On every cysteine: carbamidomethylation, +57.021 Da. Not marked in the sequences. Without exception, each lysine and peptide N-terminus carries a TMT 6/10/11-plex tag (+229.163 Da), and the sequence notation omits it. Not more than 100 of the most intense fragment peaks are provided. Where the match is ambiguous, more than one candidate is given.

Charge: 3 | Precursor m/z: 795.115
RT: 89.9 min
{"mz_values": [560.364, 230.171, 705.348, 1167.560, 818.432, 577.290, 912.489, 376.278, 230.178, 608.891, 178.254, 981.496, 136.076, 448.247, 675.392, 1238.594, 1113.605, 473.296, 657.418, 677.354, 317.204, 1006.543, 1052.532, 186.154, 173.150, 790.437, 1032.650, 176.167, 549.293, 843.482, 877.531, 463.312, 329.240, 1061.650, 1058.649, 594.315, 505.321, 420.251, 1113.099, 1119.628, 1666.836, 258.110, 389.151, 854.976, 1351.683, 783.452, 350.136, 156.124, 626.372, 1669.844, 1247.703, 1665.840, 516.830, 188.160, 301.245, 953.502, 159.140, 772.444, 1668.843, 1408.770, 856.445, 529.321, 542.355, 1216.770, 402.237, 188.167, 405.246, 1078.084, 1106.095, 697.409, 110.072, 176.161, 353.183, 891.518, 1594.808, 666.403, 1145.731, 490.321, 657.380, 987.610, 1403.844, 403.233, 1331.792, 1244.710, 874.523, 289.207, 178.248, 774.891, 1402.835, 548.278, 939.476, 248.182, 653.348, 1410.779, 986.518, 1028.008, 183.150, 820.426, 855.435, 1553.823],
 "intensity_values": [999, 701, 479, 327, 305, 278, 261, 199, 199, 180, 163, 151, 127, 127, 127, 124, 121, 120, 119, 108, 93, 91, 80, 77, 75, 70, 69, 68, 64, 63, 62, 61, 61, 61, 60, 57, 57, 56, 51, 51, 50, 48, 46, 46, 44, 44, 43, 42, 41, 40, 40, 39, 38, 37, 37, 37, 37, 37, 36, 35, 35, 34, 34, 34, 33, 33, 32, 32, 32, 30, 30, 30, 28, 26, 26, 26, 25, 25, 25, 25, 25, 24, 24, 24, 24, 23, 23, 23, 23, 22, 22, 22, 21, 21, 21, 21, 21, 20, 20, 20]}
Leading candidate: SMEQIYADAIKDPSK (99%)
Chemical formula: C97[13C]12H178N21[15N]3O32S | Calculated mass: 2382.3073 Da | Cleavages seen: 14 of 14 | From protein: CO-methylating acetyl-CoA synthase (Dhaf_2797, B8FXA2) | Species: Desulfitobacterium hafniense | Measured neutral mass: 2382.323 Da
Fragment matches:
immonium Y 136.076
whole tag 230.171
int(EQ) 258.110
a1 289.207
b1 317.204
int(YAD) 350.136
y1 376.278
int(MEQ) 389.151
a2 420.251
b2 448.247
y2 463.312
int(KD) 473.296
y5^2 516.830
y3-H2O 542.355
a3 549.293
y3 560.364
b3 577.290
y7^2 608.891
y4-H2O 657.380
int(DAIK) 657.418
y8^2 666.403
y4 675.392
a4 677.354
b4 705.348
y10^2 783.452
a5 790.437
b5 818.432
b11^2 854.976
b12^2 912.489
a6 953.502
b6 981.496
y5 1032.650
b7 1052.532
y6 1145.731
b8 1167.560
y7 1216.770
b9 1238.594
y8 1331.792
b10 1351.683
y9 1402.835
y9 13C 1403.844

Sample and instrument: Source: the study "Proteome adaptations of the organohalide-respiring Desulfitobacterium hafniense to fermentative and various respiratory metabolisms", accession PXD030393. Species of origin: Desulfitobacterium hafniense DCB-2. Experimental condition: strain: DCB-2; material: cells; extract: OFF-Gel peptide fraction; fraction: 02. Peptides were produced with trypsin as the protease. MS/MS on Orbitrap Fusion Lumos, fragmentation by HCD.